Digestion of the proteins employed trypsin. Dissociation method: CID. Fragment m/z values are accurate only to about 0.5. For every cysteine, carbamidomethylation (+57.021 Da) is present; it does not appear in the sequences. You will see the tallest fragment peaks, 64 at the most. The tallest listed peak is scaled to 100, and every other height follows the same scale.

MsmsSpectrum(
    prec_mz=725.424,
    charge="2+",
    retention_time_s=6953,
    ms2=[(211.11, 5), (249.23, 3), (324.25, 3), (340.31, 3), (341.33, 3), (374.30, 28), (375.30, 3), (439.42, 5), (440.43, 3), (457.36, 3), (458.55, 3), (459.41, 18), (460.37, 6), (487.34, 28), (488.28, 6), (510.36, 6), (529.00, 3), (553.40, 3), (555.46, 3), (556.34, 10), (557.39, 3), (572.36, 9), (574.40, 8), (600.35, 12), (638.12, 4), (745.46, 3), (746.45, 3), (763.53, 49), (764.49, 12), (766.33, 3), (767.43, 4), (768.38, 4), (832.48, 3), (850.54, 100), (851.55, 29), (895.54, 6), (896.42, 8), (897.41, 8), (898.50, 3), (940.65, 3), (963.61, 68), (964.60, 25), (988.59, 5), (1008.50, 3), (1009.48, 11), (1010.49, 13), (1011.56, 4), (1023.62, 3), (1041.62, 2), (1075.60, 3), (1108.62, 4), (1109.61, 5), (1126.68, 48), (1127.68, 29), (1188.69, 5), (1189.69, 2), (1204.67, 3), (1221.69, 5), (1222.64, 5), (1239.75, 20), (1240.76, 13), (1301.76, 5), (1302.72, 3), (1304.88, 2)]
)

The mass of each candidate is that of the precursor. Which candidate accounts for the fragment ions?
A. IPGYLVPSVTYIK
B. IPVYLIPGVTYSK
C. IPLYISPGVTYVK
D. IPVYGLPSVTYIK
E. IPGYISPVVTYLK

C, that is, IPLYISPGVTYVK. Matching the b and y ions to the spectrum gives 3 for A, 2 for B, 13 for C, 3 for D and 3 for E.

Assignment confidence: very high
Ion assignments:
850.54 y8
963.61 y9
763.53 y7
1126.68 y10
851.55 y8+i
1127.68 y10+i
487.34 b4
964.60 y9+i
1239.75 y11
459.41 a4
1240.76 y11+i
764.49 y7+i
600.35 b5
572.36 a5
510.36 y4
488.28 b4+i
1109.61 y10-NH3
211.11 b2
1222.64 y11-NH3
1221.69 y11-H2O
1108.62 y10-H2O
940.65 b9
324.25 b3
1023.62 b10-H2O
745.46 y7-H2O
1204.67 b11
832.48 y8-H2O
1041.62 b10